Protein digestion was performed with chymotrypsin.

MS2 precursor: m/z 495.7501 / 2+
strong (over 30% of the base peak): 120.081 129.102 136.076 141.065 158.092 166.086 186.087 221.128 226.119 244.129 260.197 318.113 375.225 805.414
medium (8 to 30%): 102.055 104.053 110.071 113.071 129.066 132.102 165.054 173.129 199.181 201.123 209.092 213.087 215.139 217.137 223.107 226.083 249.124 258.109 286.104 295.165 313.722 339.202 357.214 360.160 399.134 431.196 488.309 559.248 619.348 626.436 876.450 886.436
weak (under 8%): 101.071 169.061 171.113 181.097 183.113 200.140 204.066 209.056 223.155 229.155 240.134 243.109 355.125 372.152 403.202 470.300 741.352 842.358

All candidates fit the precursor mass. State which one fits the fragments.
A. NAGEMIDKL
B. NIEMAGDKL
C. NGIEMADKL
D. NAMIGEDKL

(A)

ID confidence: 99%
Annotated peaks: 102.055 (E immonium), 104.053 (M immonium), 132.102 (y1), 158.092 (a2), 169.061 (b2-NH3), 186.087 (b2), 226.083 (b3-NH3), 243.109 (b3), 258.109 (int AGE), 260.197 (y2), 318.113 (int GEM), 355.125 (b4-NH3), 357.214 (y3-H2O), 360.160 (int MID), 372.152 (b4), 375.225 (y3), 431.196 (int GEMI), 470.300 (y4-H2O), 488.309 (y4), 619.348 (y5), 805.414 (y7), 876.450 (y8)